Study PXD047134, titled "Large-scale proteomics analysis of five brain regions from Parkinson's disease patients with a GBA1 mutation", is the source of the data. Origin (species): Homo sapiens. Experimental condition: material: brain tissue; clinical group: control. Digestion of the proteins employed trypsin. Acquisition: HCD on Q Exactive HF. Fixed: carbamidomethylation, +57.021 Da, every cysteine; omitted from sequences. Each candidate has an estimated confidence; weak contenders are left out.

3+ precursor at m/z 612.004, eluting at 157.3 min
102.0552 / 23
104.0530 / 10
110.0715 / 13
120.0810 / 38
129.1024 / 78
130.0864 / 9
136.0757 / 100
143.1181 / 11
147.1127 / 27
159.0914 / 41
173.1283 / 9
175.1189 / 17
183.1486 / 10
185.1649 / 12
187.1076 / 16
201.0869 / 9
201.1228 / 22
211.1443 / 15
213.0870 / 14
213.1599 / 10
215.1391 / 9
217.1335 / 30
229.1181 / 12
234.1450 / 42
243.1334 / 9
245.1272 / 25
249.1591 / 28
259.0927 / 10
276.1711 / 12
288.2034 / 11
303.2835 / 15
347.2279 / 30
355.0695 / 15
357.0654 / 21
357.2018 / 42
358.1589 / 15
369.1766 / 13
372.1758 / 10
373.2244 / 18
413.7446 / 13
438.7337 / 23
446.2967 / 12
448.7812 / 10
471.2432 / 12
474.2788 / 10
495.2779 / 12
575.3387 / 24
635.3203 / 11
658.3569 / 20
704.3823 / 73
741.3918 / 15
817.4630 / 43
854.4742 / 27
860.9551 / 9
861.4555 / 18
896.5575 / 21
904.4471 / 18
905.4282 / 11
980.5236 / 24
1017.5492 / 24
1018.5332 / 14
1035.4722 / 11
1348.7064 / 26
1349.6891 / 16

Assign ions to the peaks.
y1 +K 147.1127
y2 +S 234.1450
y3 +L 347.2279
y4 +V 446.2967
y5 +E 575.3387
y6 +E 704.3823
y7 +I 817.4630
y8 +Y 980.5236
y12 1348.7064
y15^2 +PFK 860.9551
b2 +IP 211.1443
b8 854.4742
b9 +Y 1017.5492
y1-H2O 129.1024
y1-NH3 130.0864
y4-NH3^2 215.1391
a2 183.1486
int(LS-CO) 173.1283
int(VL-CO) 185.1649
int(LS) 201.1228
int(PD) 213.0870
int(VL) 213.1599
int(PF-CO) 217.1335
int(EV) 229.1181
int(IE) 243.1334
int(PF) 245.1272
int(EE) 259.0927
int(FK) 276.1711
int(EEV) 358.1589
int(PDGV) 369.1766
int(IEE) 372.1758
int(PFK) 373.2244
int(IEEV) 471.2432
E immonium 102.0552
F immonium 120.0810
Y immonium 136.0757
y15^2 isotope 861.4555

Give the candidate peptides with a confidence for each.
IPFKPDGVYIEEVLSK [very high, 99%]

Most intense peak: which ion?
m/z 136.0757 corresponds to Y immonium, i.e. the immonium ion of tyrosine.

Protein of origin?
Opioid growth factor receptor-like protein 1 (OGFRL1, Q5TC84), residues 128 to 143.